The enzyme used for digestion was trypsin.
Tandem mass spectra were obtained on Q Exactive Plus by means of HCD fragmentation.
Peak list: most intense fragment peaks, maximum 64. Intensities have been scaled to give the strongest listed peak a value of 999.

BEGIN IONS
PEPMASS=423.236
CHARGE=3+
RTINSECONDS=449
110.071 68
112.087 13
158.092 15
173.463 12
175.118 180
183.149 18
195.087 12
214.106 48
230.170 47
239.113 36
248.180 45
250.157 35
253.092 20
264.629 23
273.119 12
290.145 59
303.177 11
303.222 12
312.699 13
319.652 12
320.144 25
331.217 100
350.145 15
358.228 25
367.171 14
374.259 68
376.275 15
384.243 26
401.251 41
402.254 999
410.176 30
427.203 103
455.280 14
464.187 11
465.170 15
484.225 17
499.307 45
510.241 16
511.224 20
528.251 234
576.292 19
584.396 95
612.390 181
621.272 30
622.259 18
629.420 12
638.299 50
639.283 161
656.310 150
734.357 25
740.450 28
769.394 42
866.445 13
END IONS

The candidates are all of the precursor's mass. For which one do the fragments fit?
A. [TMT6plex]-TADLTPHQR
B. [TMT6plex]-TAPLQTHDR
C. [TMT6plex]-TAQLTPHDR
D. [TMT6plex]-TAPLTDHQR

[TMT6plex]-TAPLQTHDR, labeled B. b and y ions matched: 5 for A, 14 for B, 7 for C and 9 for D.

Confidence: 99%
Fragment ions: Imm-H 110.07, Imm-R-NH3 112.09, y1-NH3 158.09, y1 175.12, y3(2+) 214.11, cleaved tag 230.17, int(TH) 239.11, int(HD) 253.09, y4(2+) 264.63, y2-NH3 273.12, y2 290.15, a1 303.22, y5-H2O(2+) 319.65, y5-NH3(2+) 320.14, b1 331.22, int(QTH) 367.17, a2 374.26, b2-H2O 384.24, b2 402.25, y3-NH3 410.18, y3 427.20, b3 499.31, y4-H2O 510.24, y4-NH3 511.22, y4 528.25, a4 584.40, b4 612.39, y5-H2O 638.30, y5-NH3 639.28, y5 656.31, b5 740.45, y6 769.39, y7 866.45